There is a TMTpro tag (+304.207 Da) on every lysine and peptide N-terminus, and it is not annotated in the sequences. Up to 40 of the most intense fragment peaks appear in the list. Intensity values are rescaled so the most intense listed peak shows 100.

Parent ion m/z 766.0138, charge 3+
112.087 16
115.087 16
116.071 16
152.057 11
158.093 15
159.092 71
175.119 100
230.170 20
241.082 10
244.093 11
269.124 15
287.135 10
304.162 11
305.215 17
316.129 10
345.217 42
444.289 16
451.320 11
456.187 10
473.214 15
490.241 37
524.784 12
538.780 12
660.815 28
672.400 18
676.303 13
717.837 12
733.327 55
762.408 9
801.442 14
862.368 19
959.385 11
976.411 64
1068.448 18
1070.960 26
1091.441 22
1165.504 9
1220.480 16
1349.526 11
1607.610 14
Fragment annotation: y1 = 175.119; imm W = 159.092; y8 = 976.411; y6 = 733.327; b3++ = 345.217; y3 = 490.241; b8++ = 660.815; y9 = 1091.441; y7 = 862.368; b3-NH3 = 672.400; whole tag = 305.215; y10 = 1220.480; imm R-NH3 = 112.087; y1-NH3 = 158.093; y3-NH3 = 473.214; b4-NH3 = 801.442; y13 = 1607.610; y5 = 676.303; b6++ = 538.780; b9++ = 717.837; y8-NH3 = 959.385; y2 = 304.162; y11 = 1349.526; NE internal = 244.093; y2-NH3 = 287.135; EW internal = 316.129
Proposed sequence: RLDEEEEDNEGGEWER
ID confidence: very strong, 99%
Next best: -
PTMs: only the fixed ones
Formula: C88[13C]7H143N25[15N]2O39
Calculated monoisotopic mass: 2295.0212 Da
Precursor error: -0.7 ppm
Intensity explained: 77%
Backbone bonds with an ion: 11 of 15
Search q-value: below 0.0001
Protein match: Eukaryotic translation initiation factor 3 subunit C (EIF3C, Q99613)
Location: 288-303
Species: Homo sapiens
Stretches of unproven order: R1-D3, G12-E13

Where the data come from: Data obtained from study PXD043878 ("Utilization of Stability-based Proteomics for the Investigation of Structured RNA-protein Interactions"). Species: Homo sapiens. Sample conditions: strain: LNCaP; material: nuclear lysate. Proteins were digested with trypsin. Run on Orbitrap Exploris 480, fragmented with HCD.